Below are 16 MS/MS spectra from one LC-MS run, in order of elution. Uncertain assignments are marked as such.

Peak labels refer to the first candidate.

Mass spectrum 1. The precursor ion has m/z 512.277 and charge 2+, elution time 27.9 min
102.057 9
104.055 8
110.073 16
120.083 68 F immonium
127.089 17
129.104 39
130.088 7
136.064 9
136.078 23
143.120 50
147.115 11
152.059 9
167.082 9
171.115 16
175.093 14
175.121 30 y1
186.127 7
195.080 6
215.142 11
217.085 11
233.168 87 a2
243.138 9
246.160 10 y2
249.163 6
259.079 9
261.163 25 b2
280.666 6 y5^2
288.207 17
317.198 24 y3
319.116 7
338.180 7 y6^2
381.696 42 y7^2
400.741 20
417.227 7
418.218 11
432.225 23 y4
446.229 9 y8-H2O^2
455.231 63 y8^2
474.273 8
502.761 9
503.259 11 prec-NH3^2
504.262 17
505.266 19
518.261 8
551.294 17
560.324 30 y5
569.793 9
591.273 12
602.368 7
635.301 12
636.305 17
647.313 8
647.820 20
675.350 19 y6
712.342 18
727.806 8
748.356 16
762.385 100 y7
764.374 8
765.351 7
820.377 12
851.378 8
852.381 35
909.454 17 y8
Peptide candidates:
  LFSDKDAAR at M+1 | 0.99
Bonds covered: 8 of 8 | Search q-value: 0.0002 | Species: Carnobacterium divergens

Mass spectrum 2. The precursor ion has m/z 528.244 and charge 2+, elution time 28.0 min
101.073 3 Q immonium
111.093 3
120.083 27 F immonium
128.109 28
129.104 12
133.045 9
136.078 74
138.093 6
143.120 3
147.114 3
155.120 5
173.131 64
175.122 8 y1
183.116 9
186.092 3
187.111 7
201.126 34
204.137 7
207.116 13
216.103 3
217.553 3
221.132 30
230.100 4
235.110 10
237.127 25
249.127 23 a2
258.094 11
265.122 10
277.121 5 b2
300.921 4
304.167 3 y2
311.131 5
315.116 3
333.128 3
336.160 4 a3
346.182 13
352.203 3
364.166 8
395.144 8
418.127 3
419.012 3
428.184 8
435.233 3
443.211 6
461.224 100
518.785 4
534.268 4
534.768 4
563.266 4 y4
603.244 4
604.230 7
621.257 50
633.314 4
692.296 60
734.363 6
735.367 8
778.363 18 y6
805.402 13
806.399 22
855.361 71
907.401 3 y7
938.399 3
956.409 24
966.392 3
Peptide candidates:
  FESQMQER at M+1 | 0.55

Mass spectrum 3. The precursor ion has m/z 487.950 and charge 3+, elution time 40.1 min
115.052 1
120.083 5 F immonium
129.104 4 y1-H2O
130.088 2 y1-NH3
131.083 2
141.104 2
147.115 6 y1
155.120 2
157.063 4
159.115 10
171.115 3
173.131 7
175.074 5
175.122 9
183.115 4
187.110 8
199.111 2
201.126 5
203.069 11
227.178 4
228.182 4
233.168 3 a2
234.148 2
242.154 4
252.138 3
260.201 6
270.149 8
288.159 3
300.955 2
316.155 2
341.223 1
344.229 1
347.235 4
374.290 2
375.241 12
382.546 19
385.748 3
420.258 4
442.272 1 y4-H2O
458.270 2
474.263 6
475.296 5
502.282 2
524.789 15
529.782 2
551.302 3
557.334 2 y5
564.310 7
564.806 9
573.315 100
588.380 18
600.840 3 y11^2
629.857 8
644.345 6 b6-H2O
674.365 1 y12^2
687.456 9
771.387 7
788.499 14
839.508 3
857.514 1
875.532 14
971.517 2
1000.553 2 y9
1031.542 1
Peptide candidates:
  IFSLNSNKPLAEK at M+1 | 0.75

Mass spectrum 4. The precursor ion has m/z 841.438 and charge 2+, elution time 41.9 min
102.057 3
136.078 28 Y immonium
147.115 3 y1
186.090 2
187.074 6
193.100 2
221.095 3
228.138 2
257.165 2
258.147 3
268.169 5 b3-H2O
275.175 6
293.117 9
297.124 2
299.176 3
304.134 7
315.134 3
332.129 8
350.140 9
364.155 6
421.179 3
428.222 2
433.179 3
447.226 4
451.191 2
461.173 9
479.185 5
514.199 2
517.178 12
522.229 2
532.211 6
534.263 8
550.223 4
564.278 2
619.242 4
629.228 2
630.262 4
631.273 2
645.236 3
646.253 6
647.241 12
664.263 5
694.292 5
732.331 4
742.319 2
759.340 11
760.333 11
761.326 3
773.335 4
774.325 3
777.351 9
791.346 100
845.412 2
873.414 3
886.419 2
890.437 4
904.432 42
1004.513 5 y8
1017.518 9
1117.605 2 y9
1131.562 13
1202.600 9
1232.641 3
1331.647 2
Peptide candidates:
  ATLYDISDEEQLRK at M+1 | 0.30

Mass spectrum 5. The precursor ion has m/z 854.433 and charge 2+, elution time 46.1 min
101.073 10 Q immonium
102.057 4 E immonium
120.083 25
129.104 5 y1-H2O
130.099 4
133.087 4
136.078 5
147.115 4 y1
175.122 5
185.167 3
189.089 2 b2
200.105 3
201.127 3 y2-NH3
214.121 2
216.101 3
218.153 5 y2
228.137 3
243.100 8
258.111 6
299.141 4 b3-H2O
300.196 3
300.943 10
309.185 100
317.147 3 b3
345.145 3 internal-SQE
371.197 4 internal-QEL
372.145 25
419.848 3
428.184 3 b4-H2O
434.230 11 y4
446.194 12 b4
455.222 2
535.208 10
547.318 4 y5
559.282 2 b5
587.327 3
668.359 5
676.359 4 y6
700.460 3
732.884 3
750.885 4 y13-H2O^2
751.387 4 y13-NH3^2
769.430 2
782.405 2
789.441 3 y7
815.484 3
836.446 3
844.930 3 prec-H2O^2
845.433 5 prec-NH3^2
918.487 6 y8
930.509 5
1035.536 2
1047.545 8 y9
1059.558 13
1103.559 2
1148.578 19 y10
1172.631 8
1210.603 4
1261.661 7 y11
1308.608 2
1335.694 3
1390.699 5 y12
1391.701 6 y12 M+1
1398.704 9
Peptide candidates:
  TSQELTEELEISEAK at M+1 | 0.99
Bonds covered: 12 of 14 | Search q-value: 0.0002 | Species: Carnobacterium divergens

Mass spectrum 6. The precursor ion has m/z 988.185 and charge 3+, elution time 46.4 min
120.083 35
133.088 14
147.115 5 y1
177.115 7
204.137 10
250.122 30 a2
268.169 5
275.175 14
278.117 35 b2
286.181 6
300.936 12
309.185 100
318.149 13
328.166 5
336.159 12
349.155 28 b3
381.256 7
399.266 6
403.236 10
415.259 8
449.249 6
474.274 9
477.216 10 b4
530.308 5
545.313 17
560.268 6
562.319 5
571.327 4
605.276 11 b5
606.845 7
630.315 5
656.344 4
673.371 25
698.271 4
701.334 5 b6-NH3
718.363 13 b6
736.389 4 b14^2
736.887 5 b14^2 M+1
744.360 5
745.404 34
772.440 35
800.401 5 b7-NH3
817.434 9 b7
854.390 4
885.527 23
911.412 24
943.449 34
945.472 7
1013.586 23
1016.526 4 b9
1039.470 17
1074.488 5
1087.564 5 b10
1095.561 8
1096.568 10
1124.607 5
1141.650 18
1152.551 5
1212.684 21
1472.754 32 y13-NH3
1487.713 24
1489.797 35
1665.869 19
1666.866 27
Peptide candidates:
  NYAQQLVQAAQAGKTDKIEIDN[+0.9840]NADLK at M+2 | 0.30
  NYAQQLVQAAQ[+0.9840]AGKTDKIEIDNNADLK at M+2 | 0.25
  NYAQQLVQAAQAGKTDKIEIDNN[+0.9840]ADLK at M+2 | 0.25
  NYAQQLVQAAQAGKTDKIEIDNNADLK at M+3 | 0.10

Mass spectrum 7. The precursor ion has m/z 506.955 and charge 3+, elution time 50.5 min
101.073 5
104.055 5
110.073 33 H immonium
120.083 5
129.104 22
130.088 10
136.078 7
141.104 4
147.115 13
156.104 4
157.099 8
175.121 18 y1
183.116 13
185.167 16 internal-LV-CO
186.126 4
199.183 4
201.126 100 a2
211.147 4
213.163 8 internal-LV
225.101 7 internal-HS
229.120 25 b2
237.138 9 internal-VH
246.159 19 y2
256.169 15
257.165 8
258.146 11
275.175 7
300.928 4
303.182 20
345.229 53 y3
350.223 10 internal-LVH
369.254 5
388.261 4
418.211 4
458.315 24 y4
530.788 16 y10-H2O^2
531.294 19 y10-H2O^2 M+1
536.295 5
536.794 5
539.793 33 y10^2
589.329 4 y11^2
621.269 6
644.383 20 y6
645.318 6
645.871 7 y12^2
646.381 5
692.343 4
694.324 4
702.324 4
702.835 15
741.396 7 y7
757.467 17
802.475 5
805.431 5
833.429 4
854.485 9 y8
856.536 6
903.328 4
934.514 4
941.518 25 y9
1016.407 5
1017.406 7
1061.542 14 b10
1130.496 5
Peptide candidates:
  DLLVHSIN[-17.0265]GEIVAR | 0.75

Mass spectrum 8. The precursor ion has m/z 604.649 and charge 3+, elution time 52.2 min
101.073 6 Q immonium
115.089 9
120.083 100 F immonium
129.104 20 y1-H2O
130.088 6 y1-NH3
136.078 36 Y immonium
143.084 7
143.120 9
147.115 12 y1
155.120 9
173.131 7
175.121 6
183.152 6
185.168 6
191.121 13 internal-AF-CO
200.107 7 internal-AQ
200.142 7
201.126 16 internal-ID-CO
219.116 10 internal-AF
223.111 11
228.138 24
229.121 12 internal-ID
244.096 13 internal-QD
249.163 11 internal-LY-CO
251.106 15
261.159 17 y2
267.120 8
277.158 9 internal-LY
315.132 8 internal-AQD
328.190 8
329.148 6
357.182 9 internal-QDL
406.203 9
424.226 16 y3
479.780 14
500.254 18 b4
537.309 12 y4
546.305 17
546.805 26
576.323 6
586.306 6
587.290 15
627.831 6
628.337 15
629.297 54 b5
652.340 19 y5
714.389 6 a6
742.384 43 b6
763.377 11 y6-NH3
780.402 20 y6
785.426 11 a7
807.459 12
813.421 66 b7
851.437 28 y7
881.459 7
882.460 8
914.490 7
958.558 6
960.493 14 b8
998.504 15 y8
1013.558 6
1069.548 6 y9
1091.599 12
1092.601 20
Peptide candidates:
  RIDDELAFAQDLYNK at M+1 | 0.99
Bonds covered: 11 of 14 | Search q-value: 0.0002

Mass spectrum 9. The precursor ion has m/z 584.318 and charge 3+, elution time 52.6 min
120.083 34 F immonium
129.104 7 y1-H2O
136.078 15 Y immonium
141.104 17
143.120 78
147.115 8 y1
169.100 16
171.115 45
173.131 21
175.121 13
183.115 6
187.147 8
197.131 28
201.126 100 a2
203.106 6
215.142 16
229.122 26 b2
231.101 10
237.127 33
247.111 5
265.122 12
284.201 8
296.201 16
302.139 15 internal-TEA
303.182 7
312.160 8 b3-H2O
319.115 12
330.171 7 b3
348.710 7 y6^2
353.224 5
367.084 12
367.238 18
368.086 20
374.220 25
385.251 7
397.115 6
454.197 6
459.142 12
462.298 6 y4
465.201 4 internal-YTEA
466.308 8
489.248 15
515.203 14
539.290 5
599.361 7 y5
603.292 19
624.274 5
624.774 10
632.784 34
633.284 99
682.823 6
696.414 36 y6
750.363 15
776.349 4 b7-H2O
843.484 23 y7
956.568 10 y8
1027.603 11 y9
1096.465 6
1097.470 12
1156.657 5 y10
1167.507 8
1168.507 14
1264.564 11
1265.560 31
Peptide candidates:
  DLTYTEAIFPHTTLK at M+1 | 0.99
Bonds covered: 10 of 14 | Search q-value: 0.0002

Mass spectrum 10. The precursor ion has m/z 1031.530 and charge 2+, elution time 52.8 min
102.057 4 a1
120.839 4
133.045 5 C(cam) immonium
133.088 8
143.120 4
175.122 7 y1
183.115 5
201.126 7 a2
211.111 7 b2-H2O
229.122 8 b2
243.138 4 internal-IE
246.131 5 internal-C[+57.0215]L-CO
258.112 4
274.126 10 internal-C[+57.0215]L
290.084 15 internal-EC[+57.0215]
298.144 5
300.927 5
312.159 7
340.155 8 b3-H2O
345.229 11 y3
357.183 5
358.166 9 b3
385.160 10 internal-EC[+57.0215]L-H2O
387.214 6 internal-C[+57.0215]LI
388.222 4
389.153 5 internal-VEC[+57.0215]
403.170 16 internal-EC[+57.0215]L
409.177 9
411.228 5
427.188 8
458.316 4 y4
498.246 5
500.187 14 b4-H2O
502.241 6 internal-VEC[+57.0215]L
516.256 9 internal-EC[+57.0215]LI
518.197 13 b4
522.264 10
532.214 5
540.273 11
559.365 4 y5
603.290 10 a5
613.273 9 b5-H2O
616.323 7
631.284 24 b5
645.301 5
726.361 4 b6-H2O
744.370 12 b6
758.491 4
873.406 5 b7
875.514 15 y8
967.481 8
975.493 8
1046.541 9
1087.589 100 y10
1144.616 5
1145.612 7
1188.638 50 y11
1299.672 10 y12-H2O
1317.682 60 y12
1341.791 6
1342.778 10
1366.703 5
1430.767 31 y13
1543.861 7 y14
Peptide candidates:
  EVEC[+57.0215]LIETPDTNTTLGLR at M+1 | 0.99
Bonds covered: 12 of 17 | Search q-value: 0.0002 | Species: Carnobacterium divergens

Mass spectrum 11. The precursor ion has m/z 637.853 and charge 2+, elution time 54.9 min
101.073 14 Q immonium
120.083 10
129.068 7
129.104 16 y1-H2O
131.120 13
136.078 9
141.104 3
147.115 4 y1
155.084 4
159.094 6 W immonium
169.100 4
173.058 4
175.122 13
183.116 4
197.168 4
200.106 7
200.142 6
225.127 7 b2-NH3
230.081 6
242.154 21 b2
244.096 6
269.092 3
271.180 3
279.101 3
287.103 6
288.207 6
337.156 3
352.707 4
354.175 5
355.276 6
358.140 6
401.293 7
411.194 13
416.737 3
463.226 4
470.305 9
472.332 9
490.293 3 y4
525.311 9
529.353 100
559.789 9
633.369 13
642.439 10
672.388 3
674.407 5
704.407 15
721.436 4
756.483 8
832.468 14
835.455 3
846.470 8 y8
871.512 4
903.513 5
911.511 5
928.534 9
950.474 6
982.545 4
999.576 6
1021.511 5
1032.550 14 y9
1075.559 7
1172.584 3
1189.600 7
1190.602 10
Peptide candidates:
  LQWGDALETLK at M+1 | 0.90
Bonds covered: 4 of 10 | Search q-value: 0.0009

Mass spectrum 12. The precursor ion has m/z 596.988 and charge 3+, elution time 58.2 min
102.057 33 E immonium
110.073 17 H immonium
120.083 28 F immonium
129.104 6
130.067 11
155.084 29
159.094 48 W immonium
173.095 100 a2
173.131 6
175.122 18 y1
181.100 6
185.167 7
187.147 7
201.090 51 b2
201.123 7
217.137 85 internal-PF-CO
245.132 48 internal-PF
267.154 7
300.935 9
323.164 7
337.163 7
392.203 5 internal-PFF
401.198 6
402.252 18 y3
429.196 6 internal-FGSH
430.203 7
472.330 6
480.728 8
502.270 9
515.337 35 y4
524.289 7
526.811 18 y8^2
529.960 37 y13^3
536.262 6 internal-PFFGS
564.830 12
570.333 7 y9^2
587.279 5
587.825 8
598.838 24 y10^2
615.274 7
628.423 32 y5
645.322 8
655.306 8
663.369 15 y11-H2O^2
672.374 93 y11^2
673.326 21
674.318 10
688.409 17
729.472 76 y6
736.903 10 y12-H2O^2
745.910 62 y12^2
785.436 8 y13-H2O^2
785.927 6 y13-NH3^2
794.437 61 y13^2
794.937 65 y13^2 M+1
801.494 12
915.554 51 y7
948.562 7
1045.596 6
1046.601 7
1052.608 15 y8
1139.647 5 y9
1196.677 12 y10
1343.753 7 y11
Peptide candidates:
  AEPFFGSHWTIINLR at M+1 | 0.99
Bonds covered: 12 of 14 | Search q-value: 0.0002 | Species: Carnobacterium divergens

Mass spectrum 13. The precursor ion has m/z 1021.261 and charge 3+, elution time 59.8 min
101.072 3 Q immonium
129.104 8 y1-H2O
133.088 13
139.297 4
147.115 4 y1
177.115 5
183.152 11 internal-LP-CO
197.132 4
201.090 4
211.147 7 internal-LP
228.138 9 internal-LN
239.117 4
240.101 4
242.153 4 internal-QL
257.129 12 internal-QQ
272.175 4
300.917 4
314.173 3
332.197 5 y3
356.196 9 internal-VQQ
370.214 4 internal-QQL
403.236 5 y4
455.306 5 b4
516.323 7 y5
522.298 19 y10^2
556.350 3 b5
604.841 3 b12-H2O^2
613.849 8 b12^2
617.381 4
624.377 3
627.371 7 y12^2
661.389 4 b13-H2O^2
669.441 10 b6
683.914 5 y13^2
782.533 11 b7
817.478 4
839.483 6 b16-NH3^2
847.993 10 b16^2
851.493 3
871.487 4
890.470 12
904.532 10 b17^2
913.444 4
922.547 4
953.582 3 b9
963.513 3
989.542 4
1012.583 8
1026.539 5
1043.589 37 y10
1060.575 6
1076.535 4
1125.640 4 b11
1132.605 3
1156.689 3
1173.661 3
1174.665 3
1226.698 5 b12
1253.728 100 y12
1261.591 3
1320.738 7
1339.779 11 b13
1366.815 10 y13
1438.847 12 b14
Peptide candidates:
  KLNVTIIGNGDTIVQQLPLPESTILAGQK at M+1 | 0.99
Bonds covered: 16 of 28 | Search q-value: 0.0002

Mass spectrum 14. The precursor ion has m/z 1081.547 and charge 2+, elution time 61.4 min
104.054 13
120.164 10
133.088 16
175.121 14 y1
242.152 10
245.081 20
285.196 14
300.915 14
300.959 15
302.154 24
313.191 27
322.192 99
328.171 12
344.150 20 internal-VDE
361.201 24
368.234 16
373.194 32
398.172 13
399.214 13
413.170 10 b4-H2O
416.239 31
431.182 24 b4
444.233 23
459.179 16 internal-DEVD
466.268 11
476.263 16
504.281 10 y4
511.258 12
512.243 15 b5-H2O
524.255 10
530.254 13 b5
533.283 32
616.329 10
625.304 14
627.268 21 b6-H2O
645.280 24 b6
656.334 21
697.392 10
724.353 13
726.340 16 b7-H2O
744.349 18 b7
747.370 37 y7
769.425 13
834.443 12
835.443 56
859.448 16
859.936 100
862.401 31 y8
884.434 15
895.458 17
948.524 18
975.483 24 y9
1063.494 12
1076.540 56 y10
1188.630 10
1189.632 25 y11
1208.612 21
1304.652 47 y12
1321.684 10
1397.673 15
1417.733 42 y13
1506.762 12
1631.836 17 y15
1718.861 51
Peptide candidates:
  SVDEVDVIDITIDGADEISR at M+1 | 0.99
Bonds covered: 12 of 19 | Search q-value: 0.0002 | Species: Carnobacterium divergens

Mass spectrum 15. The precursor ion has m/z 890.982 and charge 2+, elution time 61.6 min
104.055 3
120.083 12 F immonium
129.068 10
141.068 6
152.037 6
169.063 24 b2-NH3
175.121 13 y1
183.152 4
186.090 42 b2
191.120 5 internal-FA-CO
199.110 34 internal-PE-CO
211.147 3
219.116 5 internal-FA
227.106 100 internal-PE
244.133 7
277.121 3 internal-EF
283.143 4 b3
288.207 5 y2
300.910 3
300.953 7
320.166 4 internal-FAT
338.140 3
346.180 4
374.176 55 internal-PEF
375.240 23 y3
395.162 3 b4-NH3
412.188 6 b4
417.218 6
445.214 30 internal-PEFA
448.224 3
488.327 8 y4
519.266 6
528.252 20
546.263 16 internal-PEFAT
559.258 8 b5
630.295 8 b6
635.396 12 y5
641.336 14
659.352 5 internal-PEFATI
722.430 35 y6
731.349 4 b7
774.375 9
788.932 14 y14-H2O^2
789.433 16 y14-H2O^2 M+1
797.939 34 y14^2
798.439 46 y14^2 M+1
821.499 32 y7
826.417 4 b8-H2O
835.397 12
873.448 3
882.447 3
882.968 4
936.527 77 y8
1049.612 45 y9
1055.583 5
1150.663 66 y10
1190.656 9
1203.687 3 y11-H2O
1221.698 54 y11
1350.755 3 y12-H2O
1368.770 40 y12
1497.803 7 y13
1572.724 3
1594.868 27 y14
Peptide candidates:
  GQPEFATIDVSFISLR at M+1 | 0.99
Bonds covered: 14 of 15 | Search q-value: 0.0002

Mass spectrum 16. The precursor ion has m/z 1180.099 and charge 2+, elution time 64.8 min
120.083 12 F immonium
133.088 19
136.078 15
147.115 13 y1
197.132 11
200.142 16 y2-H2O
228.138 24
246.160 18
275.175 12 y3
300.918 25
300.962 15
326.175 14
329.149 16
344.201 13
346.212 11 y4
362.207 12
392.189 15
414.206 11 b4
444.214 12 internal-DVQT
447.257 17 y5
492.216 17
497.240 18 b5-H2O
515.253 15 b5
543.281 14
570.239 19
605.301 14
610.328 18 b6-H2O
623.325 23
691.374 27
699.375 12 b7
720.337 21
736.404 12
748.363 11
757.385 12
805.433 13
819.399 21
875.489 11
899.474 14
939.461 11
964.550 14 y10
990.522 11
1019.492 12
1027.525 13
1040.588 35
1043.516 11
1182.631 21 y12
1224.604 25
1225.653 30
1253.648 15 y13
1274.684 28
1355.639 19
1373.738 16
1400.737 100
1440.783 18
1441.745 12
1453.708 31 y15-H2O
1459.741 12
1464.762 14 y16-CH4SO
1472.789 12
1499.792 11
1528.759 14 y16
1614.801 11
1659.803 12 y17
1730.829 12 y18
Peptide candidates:
  ADVQTIAMGM[+15.9949]AASMGSFLLTAGAK at M+1 | 0.95
Bonds covered: 12 of 23 | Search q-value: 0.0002 | Species: Carnobacterium divergens

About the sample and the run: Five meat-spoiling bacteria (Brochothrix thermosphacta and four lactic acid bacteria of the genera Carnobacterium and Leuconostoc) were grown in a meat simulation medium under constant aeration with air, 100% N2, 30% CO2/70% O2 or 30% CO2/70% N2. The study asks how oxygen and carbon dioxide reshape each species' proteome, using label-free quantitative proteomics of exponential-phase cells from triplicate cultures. Conditions of this sample: material: bacterial cells; medium: meat simulation medium; time: exponential growth phase. Enzyme used for proteolysis: trypsin. The spectra come from Q Exactive HF-X, and fragmentation was by HCD.